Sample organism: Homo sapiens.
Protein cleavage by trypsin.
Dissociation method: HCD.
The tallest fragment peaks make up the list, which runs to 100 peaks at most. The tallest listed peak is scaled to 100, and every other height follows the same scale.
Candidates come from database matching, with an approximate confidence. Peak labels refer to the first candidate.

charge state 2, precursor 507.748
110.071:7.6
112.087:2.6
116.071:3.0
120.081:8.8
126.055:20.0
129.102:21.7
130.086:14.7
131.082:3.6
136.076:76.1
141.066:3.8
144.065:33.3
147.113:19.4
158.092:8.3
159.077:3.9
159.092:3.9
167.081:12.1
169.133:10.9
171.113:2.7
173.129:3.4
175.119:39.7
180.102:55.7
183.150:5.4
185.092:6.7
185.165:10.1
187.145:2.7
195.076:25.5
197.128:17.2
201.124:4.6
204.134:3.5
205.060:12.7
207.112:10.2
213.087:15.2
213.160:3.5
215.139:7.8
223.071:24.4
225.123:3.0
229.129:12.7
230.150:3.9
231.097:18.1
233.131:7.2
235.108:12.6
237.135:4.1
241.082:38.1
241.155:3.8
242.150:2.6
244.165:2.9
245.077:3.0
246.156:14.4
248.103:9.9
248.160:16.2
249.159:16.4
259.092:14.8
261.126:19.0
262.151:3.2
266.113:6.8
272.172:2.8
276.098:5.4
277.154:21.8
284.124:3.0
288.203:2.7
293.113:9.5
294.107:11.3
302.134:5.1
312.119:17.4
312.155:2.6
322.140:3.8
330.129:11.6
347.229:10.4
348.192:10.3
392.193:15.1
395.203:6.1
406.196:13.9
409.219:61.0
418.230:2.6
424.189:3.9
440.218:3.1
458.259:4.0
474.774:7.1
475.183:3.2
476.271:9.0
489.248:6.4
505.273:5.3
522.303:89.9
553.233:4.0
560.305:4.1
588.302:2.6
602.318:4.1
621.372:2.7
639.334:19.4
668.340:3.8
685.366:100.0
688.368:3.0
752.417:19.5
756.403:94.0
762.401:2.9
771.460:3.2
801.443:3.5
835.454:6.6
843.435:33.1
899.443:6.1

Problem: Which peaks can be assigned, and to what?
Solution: 112.087: imm R-17; 131.082: internal SA-28; 136.076: imm Y; 141.066: internal SA-18; 144.065: a1; 158.092: y1-17; 159.077: internal SA; 175.119: y1; 207.112: internal AY-28; 229.129: y2-17; 231.097: a2; 235.108: internal AY; 241.082: b2-18; 246.156: y2; 249.159: internal YL-28; 259.092: b2; 277.154: internal YL; 302.134: a3; 312.119: b3-18; 322.140: internal SAY; 330.129: b3; 348.192: internal AYL; 392.193: y3-17; 409.219: y3; 440.218: internal YLY; 475.183: b4-18; 505.273: y4-17; 522.303: y4; 668.340: y5-17; 685.366: y5; 756.403: y6; 843.435: y7

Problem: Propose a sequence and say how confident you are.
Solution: (+42.01)-ESAYLYAR 99%